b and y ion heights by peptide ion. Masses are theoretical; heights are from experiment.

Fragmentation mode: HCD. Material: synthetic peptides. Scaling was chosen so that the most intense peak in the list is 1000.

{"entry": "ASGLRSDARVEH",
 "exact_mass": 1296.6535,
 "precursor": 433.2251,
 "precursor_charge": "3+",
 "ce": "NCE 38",
 "ms2": [[156.077,1000,"y1"],[159.076,90,"b2"],[216.098,10,"b3"],[270.648,20,"y4++"],[285.119,80,"y2"],[306.167,980,"y5++"],[329.182,20,"b4"],[384.188,60,"y3"],[407.196,20,"y7++"],[457.744,170,"b9++"],[485.283,40,"b5"],[507.278,50,"b10++"],[540.289,30,"y4"],[541.789,40,"y9++"],[570.299,260,"y10++"],[571.799,110,"b11++"],[572.315,100,"b6"],[611.326,220,"y5"],[613.815,740,"y11++"],[687.342,620,"b7"],[726.353,40,"y6"],[813.385,130,"y7"]]}

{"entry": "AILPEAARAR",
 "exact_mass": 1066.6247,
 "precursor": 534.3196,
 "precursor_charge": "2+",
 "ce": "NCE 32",
 "ms2": [[175.119,330,"y1"],[185.128,450,"b2"],[272.669,80,"y5++"],[298.213,70,"b3"],[385.717,1000,"y7++"],[402.257,30,"y3"],[442.259,550,"y8++"],[473.294,30,"y4"],[498.801,70,"y9++"],[544.331,100,"y5"],[673.374,50,"y6"],[770.427,690,"y7"],[883.511,90,"y8"],[893.520,60,"b9"]]}

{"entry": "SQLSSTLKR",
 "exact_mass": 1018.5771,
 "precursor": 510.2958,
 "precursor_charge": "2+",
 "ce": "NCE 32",
 "ms2": [[175.119,160,"y1"],[216.098,1000,"b2"],[302.692,20,"y5++"],[303.214,30,"y2"],[329.182,120,"b3"],[346.208,50,"y6++"],[402.751,170,"y7++"],[416.214,10,"b4"],[416.298,40,"y3"],[466.780,30,"y8++"],[517.346,80,"y4"],[604.378,240,"y5"],[691.410,880,"y6"],[804.494,930,"y7"]]}